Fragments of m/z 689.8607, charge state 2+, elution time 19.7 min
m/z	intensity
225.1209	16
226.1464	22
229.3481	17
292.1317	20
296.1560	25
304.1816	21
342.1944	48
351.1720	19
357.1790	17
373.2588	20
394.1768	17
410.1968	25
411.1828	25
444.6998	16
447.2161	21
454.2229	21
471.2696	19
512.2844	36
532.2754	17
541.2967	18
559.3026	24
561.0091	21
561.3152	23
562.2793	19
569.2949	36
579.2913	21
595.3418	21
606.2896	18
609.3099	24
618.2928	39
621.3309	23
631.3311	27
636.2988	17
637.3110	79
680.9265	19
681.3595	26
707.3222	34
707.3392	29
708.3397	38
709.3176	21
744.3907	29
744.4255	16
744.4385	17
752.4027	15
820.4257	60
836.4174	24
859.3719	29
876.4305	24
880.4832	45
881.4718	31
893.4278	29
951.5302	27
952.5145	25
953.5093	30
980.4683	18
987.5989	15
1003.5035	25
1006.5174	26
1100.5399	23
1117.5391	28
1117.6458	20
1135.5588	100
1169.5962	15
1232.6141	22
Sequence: EINAAHAILSDPK
Estimated probability: 0.99
Mods: none
Chemical formula: C60H99N17O20
Explained intensity: 34%
Precursor neutral mass: 1377.707 Da
Order not shown by the fragments: E1-N3, L9-D11
Peak identities: y5 = 559.3026, y8 = 880.4832, y9 = 951.5302, b3 = 357.1790, b6 = 636.2988, b7 = 707.3392, b8 = 820.4257, b11 = 1135.5588, b12 = 1232.6141, y5-18 = 541.2967, b2-18 = 225.1209, b4-18 = 410.1968, b4-17 = 411.1828, b6-18 = 618.2928, b10-17 = 1003.5035, b11-18 = 1117.5391, prec-17(2+) = 681.3595, internal-AAHA = 351.1720, internal-NAAH = 394.1768

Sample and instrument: Conditions of this sample: organism: Macaca fascicularis; material: sperm. The proteins were cleaved with trypsin. The instrument in this experiment was timsTOF Pro.